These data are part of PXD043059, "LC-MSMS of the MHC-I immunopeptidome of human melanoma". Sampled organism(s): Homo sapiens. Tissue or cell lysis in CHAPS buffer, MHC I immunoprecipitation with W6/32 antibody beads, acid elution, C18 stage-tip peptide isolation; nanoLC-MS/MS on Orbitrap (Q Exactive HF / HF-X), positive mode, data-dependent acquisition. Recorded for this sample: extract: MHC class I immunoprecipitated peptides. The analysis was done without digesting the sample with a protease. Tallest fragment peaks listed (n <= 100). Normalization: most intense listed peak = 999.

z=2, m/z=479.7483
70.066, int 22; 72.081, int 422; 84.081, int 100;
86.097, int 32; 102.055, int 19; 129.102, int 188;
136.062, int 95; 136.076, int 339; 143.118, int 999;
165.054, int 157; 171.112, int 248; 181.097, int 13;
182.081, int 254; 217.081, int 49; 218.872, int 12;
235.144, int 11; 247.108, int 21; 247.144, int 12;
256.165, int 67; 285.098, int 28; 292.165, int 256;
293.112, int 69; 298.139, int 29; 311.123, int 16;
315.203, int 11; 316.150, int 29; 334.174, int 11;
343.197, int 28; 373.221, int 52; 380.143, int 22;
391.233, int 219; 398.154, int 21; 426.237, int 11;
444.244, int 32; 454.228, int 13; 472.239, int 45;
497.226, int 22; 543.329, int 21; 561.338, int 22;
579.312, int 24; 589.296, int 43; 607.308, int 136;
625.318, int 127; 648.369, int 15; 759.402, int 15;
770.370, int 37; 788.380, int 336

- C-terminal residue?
  That is tyrosine (Y).

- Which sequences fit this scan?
  * AVYKVSEY [99%]

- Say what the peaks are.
  182.08 y1, 311.12 y2, 398.15 y3, 497.23 y4, 625.32 y5, 788.38 y6, 171.11 b2, 334.17 b3, 561.34 b5, 648.37 b6, 293.11 y2-H2O, 380.14 y3-H2O, 607.31 y5-H2O, 770.37 y6-H2O, 543.33 b5-H2O, 759.40 b7-H2O, 143.12 a2, 217.08 int. SE, 292.17 int. YK, 298.14 int. VSE-H2O, 315.20 int. KVS, 316.15 int. VSE, 391.23 int. VYK, 444.24 int. KVSE, 72.08 imm(V), 84.08 imm(K-NH3), 102.06 imm(E), 136.08 imm(Y)

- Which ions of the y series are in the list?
  y1, y2, y3, y4, y5 and y6.

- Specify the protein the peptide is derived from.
  Inosine-5'-monophosphate dehydrogenase 2 (IMPDH2, P12268), residues 346 to 353.